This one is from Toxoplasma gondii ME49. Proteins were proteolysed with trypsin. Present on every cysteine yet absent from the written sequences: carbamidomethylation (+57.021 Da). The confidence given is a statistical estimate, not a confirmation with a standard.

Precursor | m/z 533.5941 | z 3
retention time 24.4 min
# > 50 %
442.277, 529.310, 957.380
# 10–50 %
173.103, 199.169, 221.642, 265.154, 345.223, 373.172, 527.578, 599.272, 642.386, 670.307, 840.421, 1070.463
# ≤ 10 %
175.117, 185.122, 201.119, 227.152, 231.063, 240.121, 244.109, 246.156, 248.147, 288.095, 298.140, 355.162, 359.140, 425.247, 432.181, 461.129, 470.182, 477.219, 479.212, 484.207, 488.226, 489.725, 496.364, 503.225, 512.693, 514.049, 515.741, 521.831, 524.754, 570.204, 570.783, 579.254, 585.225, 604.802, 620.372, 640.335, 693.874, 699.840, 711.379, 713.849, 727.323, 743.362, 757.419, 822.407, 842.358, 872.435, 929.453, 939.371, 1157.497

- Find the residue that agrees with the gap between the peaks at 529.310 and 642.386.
  For a gap of 113.076, the match is leucine or isoleucine (L/I), with residue mass 113.084.

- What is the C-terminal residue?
  R = arginine.

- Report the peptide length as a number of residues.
  Its length is 15 residues.

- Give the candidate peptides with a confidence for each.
  KEDPEAGDDLSPVAR
Certainty: 0.99

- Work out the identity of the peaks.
  175.117 = y1, 221.642 = y4(2+), 231.063 = internal DD, 246.156 = y2, 265.154 = y5(2+), 298.140 = internal PEA, 345.223 = y3, 355.162 = b3-H2O, 373.172 = b3, 425.247 = y4-NH3, 442.277 = y4, 470.182 = b9-H2O(2+), 529.310 = y5, 579.254 = b11(2+), 599.272 = b5, 604.802 = y12-H2O(2+), 642.386 = y6, 670.307 = b6, 727.323 = b7, 757.419 = y7, 842.358 = b8, 872.435 = y8, 939.371 = b9-H2O, 957.380 = b9, 1070.463 = b10, 1157.497 = b11